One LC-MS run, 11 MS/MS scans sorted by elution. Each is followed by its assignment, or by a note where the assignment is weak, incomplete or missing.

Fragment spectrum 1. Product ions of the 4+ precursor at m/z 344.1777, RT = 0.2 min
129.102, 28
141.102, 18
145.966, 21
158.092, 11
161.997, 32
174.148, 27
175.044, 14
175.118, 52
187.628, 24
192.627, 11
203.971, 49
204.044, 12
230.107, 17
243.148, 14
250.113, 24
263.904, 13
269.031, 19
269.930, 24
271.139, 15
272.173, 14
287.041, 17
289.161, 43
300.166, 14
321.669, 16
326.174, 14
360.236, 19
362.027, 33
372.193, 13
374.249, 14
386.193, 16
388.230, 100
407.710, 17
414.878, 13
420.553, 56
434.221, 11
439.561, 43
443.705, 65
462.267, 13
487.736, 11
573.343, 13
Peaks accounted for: 175.118 [y1 +R], 192.627 [b3 2+ +ARR], 321.669 [b5 2+ +EE], 386.193 [b6 2+ +E], 443.705 [b7 2+ +D], 158.092 [y1-NH3]
Suggested sequence: ARREEEDAK(gg)R (probable)

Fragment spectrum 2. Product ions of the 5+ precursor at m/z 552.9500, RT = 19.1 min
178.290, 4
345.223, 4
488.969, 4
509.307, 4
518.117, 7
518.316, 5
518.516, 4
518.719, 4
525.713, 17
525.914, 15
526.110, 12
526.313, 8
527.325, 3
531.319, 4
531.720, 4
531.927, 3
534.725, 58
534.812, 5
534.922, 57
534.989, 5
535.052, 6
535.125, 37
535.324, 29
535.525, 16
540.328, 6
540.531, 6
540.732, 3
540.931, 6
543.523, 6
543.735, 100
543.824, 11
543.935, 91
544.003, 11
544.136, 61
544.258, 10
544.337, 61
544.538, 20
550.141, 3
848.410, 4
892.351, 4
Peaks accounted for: no assignments
Suggested sequence: unassigned

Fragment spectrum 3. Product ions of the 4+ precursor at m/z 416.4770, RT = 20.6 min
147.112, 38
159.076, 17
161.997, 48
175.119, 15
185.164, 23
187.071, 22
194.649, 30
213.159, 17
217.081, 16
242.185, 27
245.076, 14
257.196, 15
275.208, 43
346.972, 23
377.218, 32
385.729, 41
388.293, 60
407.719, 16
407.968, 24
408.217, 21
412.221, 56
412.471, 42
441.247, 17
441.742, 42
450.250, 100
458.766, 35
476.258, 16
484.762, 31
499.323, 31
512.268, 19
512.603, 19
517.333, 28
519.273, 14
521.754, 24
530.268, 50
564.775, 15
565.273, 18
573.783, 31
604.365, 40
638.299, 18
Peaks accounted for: no assignments
Suggested sequence: none found

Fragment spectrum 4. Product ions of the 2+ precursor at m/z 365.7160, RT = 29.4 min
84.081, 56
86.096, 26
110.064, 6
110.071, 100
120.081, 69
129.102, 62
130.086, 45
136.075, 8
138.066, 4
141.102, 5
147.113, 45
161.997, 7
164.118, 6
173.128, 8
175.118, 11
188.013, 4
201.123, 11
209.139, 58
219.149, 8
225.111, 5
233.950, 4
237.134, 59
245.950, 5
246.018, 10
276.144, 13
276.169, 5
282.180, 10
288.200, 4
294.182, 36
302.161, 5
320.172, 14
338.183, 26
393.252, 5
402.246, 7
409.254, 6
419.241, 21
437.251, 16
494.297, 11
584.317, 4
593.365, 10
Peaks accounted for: no assignments
Suggested sequence: no peptide assigned

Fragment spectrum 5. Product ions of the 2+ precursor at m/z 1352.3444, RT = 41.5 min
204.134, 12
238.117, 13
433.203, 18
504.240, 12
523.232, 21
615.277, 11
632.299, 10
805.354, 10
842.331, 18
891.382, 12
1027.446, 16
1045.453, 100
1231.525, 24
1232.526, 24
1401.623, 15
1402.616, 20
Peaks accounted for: no assignments
Suggested sequence: unassigned

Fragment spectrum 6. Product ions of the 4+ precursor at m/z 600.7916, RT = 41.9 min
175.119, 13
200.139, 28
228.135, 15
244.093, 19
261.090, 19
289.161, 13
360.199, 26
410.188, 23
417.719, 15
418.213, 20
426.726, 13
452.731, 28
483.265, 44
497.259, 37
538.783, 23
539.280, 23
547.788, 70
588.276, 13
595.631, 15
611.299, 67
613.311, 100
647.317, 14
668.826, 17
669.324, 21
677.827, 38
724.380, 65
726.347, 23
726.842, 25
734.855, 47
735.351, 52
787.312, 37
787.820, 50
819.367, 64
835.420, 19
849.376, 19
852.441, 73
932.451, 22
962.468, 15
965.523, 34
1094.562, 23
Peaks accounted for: 175.119 [y1 +R], 289.161 [y2 +N], 360.199 [y3 +A], 497.259 [y4 +H], 611.299 [y5 +N], 724.380 [y6 +L], 852.441 [y7 +Q], 426.726 [y7 2+], 965.523 [y8 +I], 483.265 [y8 2+], 1094.562 [y9 +E], 547.788 [y9 2+], 613.311 [y10 2+ +M], 677.827 [y11 2+ +E], 734.855 [y12 2+ +N], 647.317 [b4], 819.367 [b6 +GD], 410.188 [b6 2+], 932.451 [b7 +L], 588.276 [b9 2+ +NE], 835.420 [y7-NH3], 418.213 [y7-NH3 2+], 538.783 [y9-H2O 2+], 539.280 [y9-NH3 2+], 668.826 [y11-H2O 2+], 669.324 [y11-NH3 2+], 726.347 [y12-NH3 2+], 200.139 [internal-LN-CO], 228.135 [internal-LN], 244.093 [internal-NE], 261.090 [internal-EM], 735.351 [y12 2+ iso1]
Suggested sequence: KK(gg)M(ox)EGDLNEMEIQLNHANR (uncertain); else K(gg)KM(ox)EGDLNEMEIQLNHANR (outside chance)
The peaks do not settle the modification site.

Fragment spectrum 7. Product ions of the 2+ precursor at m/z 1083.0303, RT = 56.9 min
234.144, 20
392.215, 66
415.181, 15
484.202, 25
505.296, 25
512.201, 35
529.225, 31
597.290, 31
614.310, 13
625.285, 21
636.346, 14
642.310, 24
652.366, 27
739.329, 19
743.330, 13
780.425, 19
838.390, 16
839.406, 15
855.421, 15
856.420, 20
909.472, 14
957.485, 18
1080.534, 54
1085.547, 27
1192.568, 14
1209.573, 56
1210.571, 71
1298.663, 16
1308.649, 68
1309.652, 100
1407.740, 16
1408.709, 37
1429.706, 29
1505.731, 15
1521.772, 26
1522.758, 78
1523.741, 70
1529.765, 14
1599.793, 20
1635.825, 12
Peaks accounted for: no assignments
Suggested sequence: unassigned

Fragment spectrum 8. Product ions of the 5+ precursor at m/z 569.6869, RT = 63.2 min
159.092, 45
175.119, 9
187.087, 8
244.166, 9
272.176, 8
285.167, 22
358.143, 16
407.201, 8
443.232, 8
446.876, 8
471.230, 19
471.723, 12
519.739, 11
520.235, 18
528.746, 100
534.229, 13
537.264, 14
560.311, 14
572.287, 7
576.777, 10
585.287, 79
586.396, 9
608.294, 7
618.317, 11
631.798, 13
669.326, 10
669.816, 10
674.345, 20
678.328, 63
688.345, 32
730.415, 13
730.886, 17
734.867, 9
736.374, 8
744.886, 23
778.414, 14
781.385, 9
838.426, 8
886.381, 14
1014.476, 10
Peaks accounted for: no assignments
Suggested sequence: no peptide assigned

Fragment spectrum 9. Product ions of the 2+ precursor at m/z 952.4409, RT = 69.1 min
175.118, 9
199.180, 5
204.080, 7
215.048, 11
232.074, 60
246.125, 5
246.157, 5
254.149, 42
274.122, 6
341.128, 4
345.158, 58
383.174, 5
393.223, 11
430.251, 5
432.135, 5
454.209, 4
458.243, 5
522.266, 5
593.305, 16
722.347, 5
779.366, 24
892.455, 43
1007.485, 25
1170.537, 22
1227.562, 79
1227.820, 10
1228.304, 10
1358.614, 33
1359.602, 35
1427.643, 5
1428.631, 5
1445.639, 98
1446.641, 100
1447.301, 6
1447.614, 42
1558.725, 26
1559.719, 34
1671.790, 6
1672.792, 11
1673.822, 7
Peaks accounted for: 175.118 [y1 +R], 246.157 [y2 +A], 393.223 [y3 +F], 522.266 [y4 +E], 593.305 [y5 +A], 722.347 [y6 +E], 779.366 [y7 +G], 892.455 [y8 +L], 1007.485 [y9 +D], 1170.537 [y10 +Y], 1227.562 [y11 +G], 1358.614 [y12 +M], 1445.639 [y13 +S], 1558.725 [y14 +I], 1671.790 [y15 +L], 232.074 [b2 +AC(cam)], 345.158 [b3 +L], 458.243 [b4 +I], 1427.643 [y13-H2O], 1428.631 [y13-NH3], 204.080 [a2], 430.251 [a4], 246.125 [internal-C(cam)L-CO], 274.122 [internal-C(cam)L], 1446.641 [y13 iso1], 1559.719 [y14 iso1], 1672.792 [y15 iso1]
Suggested sequence: AC(cam)LISMGYDLGEAEFAR picked at isotope +1 (probable)

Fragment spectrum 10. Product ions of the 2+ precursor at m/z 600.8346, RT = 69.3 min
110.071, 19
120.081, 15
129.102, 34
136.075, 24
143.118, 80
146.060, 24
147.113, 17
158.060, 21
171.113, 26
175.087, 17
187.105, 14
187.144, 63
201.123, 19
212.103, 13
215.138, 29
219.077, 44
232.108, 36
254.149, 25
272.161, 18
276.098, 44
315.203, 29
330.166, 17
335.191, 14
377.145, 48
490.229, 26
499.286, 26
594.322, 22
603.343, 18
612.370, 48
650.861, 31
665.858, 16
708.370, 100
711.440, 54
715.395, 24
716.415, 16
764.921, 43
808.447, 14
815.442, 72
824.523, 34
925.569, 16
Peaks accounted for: no assignments
Suggested sequence: unidentified

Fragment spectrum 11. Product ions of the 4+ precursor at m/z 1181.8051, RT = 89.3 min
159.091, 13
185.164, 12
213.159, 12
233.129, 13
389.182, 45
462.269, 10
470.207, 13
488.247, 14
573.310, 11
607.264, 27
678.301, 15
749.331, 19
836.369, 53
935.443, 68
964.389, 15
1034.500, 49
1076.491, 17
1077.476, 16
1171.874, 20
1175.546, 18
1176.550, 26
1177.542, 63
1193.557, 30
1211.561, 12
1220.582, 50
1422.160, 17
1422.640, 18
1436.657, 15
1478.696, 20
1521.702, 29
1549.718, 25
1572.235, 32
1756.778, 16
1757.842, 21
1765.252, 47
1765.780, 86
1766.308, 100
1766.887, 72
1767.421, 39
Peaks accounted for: no assignments
Suggested sequence: unknown

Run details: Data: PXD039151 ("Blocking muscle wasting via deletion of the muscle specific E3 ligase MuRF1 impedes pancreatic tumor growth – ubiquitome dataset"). organism=Mus musculus. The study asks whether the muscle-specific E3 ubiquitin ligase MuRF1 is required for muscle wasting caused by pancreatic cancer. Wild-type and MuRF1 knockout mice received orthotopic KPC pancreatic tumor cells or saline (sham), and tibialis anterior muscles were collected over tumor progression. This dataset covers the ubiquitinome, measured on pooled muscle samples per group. Recorded for this sample: material: tibialis anterior muscle (pooled); extract: diGly (K-ε-GG) ubiquitin remnant peptide enrichment. Proteolysis was carried out with trypsin. The mass spectrometer used was Orbitrap Fusion Lumos, with HCD as the fragmentation method.